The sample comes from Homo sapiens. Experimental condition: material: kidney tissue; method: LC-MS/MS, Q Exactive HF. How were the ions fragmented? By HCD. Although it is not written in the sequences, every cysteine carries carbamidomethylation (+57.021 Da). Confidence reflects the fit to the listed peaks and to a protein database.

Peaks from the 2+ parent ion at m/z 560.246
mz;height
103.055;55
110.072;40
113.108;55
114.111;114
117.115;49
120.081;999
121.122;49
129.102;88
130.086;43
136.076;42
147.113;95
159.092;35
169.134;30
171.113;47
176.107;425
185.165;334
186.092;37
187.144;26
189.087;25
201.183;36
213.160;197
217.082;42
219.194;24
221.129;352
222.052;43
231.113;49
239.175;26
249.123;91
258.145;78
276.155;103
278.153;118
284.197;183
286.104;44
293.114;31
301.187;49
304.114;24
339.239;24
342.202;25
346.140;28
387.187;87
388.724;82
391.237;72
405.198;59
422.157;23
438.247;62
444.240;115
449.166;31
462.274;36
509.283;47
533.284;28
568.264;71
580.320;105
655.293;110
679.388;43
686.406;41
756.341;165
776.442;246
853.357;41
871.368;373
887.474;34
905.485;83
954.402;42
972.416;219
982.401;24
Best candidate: FTDTSYEEK (high, 99%)
Elemental formula: C49H70N10O20
Calculated monoisotopic mass: 1118.4768 Da
Share of listed intensity explained: 52%
Source protein: Glutathione S-transferase Mu 3 (GSTM3, P21266)
Species: Homo sapiens
Measured neutral mass: 1118.477 Da
Assignments: 120.081 is immonium F, 871.368 is y7, 221.129 is a2, 972.416 is y8, 756.341 is y6, 655.293 is y5, 276.155 is y2, 147.113 is y1, 249.123 is b2, 129.102 is y1-H2O, 387.187 is y3-H2O, 258.145 is y2-H2O, 568.264 is y4, 405.198 is y3, 231.113 is b2-H2O, 286.104 is internal DTS-H2O, 130.086 is y1-NH3, 217.082 is internal TD, 136.076 is immonium Y, 954.402 is y8-H2O, 853.357 is y7-H2O, 293.114 is internal YE, 346.140 is b3-H2O, 189.087 is internal TS, 304.114 is internal DTS, 422.157 is internal YEE
Probably mixed in: LVEPVAAHGPK (2+, m/z 559.32): 213.160 is b2, 301.187 is y3, 342.202 is b3, 438.247 is y4, 509.283 is y5, 580.320 is y6, 679.388 is y7, 776.442 is y8, 905.485 is y9